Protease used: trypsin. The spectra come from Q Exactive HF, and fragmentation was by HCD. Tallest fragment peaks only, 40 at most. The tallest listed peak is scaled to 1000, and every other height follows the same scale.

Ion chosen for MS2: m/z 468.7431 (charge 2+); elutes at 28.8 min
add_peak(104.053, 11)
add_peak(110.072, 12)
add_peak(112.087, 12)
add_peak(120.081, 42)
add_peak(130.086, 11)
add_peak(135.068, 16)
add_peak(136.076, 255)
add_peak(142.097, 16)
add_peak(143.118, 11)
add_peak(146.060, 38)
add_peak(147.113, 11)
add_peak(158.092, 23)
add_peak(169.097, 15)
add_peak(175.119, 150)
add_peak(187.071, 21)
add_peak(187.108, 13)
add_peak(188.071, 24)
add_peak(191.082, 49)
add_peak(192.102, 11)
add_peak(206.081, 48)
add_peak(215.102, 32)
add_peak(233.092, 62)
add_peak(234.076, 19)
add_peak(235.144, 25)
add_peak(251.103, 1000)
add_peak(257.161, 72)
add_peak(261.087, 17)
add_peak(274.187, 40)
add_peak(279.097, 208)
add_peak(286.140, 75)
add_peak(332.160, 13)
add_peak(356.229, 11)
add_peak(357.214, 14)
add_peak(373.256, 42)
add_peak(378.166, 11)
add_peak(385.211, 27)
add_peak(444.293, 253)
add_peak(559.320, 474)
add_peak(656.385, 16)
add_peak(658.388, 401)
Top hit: DYVDAVVR
Probability: 0.99
Other contenders: none in contention
PTMs: none; Precursor mass error: +0.4 ppm; Cleavages seen: 6 of 7; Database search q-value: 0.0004
Peaks accounted for:
add_peak(104.053, 11) [unassigned]
add_peak(110.072, 12) [unassigned]
add_peak(112.087, 12) [immonium R-NH3]
add_peak(120.081, 42) [unassigned]
add_peak(130.086, 11) [unassigned]
add_peak(135.068, 16) [unassigned]
add_peak(136.076, 255) [immonium Y]
add_peak(142.097, 16) [unassigned]
add_peak(143.118, 11) [unassigned]
add_peak(146.060, 38) [unassigned]
add_peak(147.113, 11) [unassigned]
add_peak(158.092, 23) [y1-NH3]
add_peak(169.097, 15) [unassigned]
add_peak(175.119, 150) [y1]
add_peak(187.071, 21) [int(DA)]
add_peak(187.108, 13) [int(VD-CO)]
add_peak(188.071, 24) [unassigned]
add_peak(191.082, 49) [unassigned]
add_peak(192.102, 11) [unassigned]
add_peak(206.081, 48) [unassigned]
add_peak(215.102, 32) [int(VD)]
add_peak(233.092, 62) [unassigned]
add_peak(234.076, 19) [unassigned]
add_peak(235.144, 25) [unassigned]
add_peak(251.103, 1000) [a2]
add_peak(257.161, 72) [y2-NH3]
add_peak(261.087, 17) [b2-H2O]
add_peak(274.187, 40) [y2]
add_peak(279.097, 208) [b2]
add_peak(286.140, 75) [int(VDA)]
add_peak(332.160, 13) [unassigned]
add_peak(356.229, 11) [y3-NH3]
add_peak(357.214, 14) [unassigned]
add_peak(373.256, 42) [y3]
add_peak(378.166, 11) [b3]
add_peak(385.211, 27) [int(VDAV)]
add_peak(444.293, 253) [y4]
add_peak(559.320, 474) [y5]
add_peak(656.385, 16) [unassigned]
add_peak(658.388, 401) [y6]